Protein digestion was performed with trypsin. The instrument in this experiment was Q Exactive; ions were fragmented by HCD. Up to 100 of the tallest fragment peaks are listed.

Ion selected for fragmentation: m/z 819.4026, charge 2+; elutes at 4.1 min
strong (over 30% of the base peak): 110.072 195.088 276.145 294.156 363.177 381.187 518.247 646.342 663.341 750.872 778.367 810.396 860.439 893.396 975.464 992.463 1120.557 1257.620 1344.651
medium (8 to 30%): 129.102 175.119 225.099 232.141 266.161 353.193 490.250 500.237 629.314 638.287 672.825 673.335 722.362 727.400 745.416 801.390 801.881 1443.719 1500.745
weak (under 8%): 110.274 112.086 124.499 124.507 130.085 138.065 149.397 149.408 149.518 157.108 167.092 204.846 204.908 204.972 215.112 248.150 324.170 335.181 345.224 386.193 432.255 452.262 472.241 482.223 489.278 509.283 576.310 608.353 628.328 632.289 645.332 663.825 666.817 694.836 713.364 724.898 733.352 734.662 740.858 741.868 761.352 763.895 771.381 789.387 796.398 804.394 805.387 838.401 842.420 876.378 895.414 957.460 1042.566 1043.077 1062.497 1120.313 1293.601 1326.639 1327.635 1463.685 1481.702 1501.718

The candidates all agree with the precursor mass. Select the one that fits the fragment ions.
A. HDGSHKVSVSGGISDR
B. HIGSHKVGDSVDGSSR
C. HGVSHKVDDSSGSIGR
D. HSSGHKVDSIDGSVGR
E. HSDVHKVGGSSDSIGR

Candidate C.

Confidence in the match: 0.99
Assignments: 110.072 immonium H, 112.086 immonium R-NH3, 157.108 y1-H2O, 167.092 a2, 175.119 y1, 195.088 b2, 215.112 y2-NH3, 225.099 SH internal, 232.141 y2, 266.161 a3, 276.145 b3-H2O, 294.156 b3, 345.224 y3, 353.193 a4, 363.177 b4-H2O, 381.187 b4, 432.255 y4, 452.262 VSHK internal, 489.278 y5, 490.250 a5, 500.237 b5-H2O, 518.247 b5, 576.310 y6, 628.328 b6-H2O, 629.314 y12^2, 638.287 b13-H2O^2, 645.332 y7-H2O, 646.342 b6, 663.341 y7, 663.825 y13-H2O^2, 672.825 y13^2, 694.836 b14-H2O^2, 713.364 y14-H2O^2, 722.362 y14^2, 727.400 b7-H2O, 741.868 y15-H2O^2, 745.416 b7, 750.872 y15^2, 778.367 y8, 810.396 prec-H2O^2, 842.420 b8-H2O, 860.439 b8, 893.396 y9, 957.460 b9-H2O, 975.464 b9, 992.463 y10, 1062.497 b10, 1120.557 y11, 1257.620 y12, 1326.639 y13-H2O, 1327.635 y13-H2O iso1, 1344.651 y13, 1443.719 y14, 1463.685 b15, 1500.745 y15